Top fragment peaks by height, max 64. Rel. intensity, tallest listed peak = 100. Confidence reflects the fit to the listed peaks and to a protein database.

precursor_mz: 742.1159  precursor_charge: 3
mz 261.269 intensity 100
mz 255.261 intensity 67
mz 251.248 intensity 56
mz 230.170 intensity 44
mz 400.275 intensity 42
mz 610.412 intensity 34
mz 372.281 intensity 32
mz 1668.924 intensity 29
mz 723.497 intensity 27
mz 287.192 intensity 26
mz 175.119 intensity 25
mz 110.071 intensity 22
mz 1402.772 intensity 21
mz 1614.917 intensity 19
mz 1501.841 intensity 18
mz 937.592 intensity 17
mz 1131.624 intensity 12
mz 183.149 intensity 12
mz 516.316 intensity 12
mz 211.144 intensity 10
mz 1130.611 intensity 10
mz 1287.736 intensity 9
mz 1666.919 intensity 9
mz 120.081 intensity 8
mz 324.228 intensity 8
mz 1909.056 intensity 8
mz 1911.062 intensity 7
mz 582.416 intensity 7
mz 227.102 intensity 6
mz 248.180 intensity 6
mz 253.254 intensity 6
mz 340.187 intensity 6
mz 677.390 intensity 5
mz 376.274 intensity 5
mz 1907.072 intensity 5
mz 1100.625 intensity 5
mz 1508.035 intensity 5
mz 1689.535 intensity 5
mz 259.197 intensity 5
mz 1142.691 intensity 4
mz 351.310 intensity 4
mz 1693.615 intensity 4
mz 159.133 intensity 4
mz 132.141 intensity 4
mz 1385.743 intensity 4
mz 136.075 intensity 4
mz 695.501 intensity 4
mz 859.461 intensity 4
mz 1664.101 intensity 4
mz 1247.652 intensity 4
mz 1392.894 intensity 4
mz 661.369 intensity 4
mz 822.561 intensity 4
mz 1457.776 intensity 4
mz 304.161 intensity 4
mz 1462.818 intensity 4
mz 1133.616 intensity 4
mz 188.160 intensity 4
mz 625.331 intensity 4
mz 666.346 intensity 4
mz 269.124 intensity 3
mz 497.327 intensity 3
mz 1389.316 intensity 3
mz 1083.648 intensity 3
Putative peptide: (+229.16)-GLPLLVDTSK(+229.16)PEIVER
P(correct): 0.99
Protein match: A-kinase anchor protein 2 C-terminal domain-containing protein (MGAL_10B064131, A0A8B6H5M6) | Residues: 1133-1148 | Order not shown by the fragments: T8-E12, I13-V14
Fragment ions: 175.119 y1 | 230.170 whole tag | 259.197 a1 | 287.192 b1 | 304.161 y2 | 324.228 internal-LPL | 340.187 internal-PEI | 372.281 a2 | 400.275 b2 | 497.327 b3 | 516.316 y4 | 582.416 a4 | 610.412 b4 | 661.369 internal-DTSK(+229.16) | 695.501 a5 | 723.497 b5 | 822.561 b6 | 937.592 b7 | 1287.736 y9 | 1385.743 y10-NH3 | 1402.772 y10 | 1501.841 y11 | 1614.917 y12

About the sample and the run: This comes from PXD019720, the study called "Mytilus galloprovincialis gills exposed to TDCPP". This sample is of Mytilus galloprovincialis origin. Sample details: run type: fraction series; material: gills; mixed conditions: control, solvent control (acetone) and TDCPP 10 µg/L at 7 and 28 days; extract: high pH reversed-phase peptide fraction; fraction: fraction 5. The enzyme used for digestion was trypsin. Instrument of acquisition: LTQ Orbitrap Elite.